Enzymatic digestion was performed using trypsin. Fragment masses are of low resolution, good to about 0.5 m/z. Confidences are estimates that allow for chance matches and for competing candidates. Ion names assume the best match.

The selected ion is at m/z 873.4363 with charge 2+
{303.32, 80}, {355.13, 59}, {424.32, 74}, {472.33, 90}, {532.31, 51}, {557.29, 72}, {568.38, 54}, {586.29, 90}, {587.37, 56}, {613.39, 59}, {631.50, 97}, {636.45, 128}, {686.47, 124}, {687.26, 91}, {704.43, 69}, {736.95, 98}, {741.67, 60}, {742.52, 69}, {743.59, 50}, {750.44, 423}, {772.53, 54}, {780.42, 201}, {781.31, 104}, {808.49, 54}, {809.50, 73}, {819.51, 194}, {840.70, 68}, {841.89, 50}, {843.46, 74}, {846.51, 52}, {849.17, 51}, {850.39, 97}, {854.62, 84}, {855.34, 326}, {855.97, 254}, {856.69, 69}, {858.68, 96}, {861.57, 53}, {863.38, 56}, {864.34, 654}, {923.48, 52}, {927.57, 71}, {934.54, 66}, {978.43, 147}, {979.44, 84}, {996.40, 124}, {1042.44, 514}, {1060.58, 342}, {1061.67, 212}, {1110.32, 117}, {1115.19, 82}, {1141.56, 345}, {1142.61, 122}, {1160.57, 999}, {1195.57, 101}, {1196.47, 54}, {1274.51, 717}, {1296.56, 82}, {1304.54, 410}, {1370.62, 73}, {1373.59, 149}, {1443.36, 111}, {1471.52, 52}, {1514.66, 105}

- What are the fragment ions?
  * 424.32 = b4-H2O
* 636.45 = y5
* 686.47 = b6-H2O
* 704.43 = b6
* 750.44 = y6
* 850.39 = b7-NH3
* 861.57 = y7-H2O
* 864.34 = p-H2O^2+
* 978.43 = b8-H2O
* 996.40 = b8
* 1042.44 = y8
* 1110.32 = b9
* 1141.56 = y9
* 1142.61 = y9 isotope
* 1304.54 = y10
* 1370.62 = b11
* 1471.52 = b12

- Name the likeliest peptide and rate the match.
  INTIYVYENPYTQK (prob. 0.90)

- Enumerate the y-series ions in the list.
  y5, y6, y8, y9 and y10.